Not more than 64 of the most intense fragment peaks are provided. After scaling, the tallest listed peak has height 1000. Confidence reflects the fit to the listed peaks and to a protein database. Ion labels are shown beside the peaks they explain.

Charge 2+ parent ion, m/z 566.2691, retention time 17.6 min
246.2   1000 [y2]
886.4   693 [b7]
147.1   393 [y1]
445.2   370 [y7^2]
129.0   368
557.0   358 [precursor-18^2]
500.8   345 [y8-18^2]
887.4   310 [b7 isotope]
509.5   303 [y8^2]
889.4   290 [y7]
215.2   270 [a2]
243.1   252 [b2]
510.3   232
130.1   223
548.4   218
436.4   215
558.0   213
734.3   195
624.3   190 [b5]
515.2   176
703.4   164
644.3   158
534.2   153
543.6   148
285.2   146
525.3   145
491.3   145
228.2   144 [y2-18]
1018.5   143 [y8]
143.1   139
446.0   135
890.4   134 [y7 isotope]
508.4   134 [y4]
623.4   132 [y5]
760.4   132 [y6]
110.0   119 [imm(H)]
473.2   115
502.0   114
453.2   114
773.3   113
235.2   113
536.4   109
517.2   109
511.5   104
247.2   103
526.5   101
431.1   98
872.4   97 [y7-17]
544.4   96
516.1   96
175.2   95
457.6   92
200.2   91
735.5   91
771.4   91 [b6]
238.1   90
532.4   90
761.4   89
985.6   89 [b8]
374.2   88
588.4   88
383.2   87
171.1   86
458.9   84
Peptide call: IEEHDFDVK
Match probability: 0.99
Modified residues: none
Calculated monoisotopic mass: 1130.5244 Da
Error: -0.7 ppm
Cleavages seen: 8 of 8
Protein match: Translation initiation factor IF-3 (infC, B8I6V5)
Residues: 100-108
Observed mass: 1130.524 Da

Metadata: Sample conditions: organism: Ruminiclostridium cellulolyticum + Desulfovibrio vulgaris + Methanospirillum hungatei + Methanosaeta concilii; strain: H10 + Hildenborough + JF-1 + GP6; material: cells (quad-culture cell pellet); medium: modified VM medium with 10 g/L cellulose. The digest was prepared with trypsin. Instrument used: LTQ Orbitrap Elite. Fragmentation used: HCD. Fragment tolerance: 0.5 m/z.